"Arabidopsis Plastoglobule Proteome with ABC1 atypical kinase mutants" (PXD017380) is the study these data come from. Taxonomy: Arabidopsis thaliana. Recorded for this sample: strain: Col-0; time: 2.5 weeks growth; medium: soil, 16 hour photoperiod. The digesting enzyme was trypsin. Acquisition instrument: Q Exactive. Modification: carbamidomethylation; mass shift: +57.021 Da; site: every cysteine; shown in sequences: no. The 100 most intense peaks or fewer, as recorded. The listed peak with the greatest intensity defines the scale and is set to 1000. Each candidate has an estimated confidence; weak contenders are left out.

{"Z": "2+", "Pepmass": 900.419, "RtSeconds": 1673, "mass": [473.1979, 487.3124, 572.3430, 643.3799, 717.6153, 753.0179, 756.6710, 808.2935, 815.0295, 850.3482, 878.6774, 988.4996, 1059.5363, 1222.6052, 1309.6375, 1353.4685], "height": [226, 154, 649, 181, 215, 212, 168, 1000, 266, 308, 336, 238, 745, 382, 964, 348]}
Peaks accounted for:
mz,ion
1309.6375,y12
1059.5363,y10
572.3430,y5
1222.6052,y11
988.4996,y9
473.1979,b5-H2O
643.3799,y6
Putative peptide: SSNTTSYAEESAPSQIK
Conf.: highly likely, 90%
Modified residues: none
Elemental formula: C74H118N20O32